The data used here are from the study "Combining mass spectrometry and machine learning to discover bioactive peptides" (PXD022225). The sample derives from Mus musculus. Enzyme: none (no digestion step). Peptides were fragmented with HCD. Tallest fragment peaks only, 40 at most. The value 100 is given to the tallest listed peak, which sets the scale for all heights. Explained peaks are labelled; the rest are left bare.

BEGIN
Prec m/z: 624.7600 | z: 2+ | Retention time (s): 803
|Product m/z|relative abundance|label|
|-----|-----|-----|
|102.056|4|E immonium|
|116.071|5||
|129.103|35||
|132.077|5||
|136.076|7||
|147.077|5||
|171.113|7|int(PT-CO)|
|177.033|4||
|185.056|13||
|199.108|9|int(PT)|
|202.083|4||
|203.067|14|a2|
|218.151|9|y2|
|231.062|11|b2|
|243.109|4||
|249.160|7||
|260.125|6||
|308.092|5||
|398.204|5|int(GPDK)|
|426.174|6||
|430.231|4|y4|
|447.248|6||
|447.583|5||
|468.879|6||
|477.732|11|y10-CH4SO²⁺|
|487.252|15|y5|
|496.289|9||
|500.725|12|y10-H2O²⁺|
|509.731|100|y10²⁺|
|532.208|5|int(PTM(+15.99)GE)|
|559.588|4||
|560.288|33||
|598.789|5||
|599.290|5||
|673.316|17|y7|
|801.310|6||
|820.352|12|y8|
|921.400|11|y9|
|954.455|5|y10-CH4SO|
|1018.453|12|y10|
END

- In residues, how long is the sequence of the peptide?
  It contains 12 residues.

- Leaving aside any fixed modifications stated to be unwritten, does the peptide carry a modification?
  Yes. On the peptide: oxidation on M5.

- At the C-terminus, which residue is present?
  Residue: alanine (A).

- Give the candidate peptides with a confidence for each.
  DDPTM(+15.99)GEGPDKA
Confidence in the match: 0.99
Competing matches: none close